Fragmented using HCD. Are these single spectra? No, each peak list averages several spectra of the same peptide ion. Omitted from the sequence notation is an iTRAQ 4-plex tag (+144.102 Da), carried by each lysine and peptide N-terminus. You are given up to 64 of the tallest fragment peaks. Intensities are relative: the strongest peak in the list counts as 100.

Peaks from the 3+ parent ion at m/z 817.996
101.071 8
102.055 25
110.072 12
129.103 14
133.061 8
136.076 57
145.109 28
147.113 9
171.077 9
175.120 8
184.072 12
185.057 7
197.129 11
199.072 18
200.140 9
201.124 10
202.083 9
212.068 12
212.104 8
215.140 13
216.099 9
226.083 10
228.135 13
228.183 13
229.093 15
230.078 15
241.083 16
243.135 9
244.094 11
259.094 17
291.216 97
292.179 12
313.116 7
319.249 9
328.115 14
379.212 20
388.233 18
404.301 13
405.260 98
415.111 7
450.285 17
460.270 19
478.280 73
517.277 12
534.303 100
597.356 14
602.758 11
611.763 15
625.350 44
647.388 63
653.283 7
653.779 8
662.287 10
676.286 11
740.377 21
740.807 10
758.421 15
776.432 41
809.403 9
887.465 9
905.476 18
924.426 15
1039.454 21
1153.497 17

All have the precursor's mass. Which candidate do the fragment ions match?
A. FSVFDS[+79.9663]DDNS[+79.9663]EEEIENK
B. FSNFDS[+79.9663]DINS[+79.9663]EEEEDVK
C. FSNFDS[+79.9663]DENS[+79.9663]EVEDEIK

The answer is A, FSVFDS[+79.9663]DDNS[+79.9663]EEEIENK. Match counts for b and y ions: 11 for A, 3 for B and 4 for C.

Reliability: 99%
Ion assignments:
- 291.216: y(1)
- 405.260: y(2)
- 534.303: y(3)
- 647.388: y(4)
- 776.432: y(5)
- 905.476: y(6)
- 292.179: b(1)
- 379.212: b(2)
- 478.280: b(3)
- 625.350: b(4)
- 740.377: b(5)
- 388.233: y(2)-NH3
- 517.277: y(3)-NH3
- 758.421: y(5)-H2O
- 887.465: y(6)-H2O
- 460.270: b(3)-H2O
- 809.403: b(6)-H3PO4
- 924.426: b(7)-H3PO4
- 1039.454: b(8)-H3PO4
- 1153.497: b(9)-H3PO4
- 450.285: a(3)
- 597.356: a(4)
- 202.083: int. DN-CO
- 215.140: int. EI-CO
- 216.099: int. EN-CO
- 226.083: int. EN-H2O
- 230.078: int. DN
- 241.083: int. EE-H2O
- 243.135: int. EI
- 244.094: int. EN
- 259.094: int. EE
- 102.055: imm E
- 145.109: whole tag